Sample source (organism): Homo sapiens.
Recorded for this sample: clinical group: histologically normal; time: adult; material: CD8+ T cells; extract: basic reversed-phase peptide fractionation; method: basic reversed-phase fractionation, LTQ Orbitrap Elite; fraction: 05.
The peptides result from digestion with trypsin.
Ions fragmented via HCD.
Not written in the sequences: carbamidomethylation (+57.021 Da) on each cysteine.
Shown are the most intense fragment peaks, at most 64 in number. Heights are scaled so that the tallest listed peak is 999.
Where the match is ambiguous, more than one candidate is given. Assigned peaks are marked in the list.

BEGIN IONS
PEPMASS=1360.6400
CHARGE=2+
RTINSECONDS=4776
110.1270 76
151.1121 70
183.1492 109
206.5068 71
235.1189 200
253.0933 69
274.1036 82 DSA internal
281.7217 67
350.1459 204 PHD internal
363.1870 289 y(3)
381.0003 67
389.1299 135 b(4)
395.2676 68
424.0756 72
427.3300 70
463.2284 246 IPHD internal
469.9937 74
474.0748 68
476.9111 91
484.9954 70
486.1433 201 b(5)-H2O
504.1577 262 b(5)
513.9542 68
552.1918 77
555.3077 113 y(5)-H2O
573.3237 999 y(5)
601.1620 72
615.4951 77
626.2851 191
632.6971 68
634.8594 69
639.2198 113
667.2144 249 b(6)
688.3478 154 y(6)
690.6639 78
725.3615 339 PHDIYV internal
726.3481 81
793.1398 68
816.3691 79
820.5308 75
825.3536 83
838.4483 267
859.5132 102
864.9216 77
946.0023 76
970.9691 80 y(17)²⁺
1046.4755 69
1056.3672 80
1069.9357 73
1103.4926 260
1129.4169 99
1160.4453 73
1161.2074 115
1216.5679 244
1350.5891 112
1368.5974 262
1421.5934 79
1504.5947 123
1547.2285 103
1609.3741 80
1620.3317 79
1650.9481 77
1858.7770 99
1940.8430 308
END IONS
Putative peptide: DDSADYIPHDIYVIGTQEDPLSEK
Estimated confidence: very likely, 90%
PTMs: none; Molecular formula: C119H178N28O45; Cleavages seen: 7 of 23; Protein match: Phosphatidylinositol 3,4,5-trisphosphate 5-phosphatase 1 (INPP5D, Q92835); Residues: 436-459; Species: Homo sapiens; Order not shown by the fragments: D1-A4, P8-E18, P20-L21, S22-K24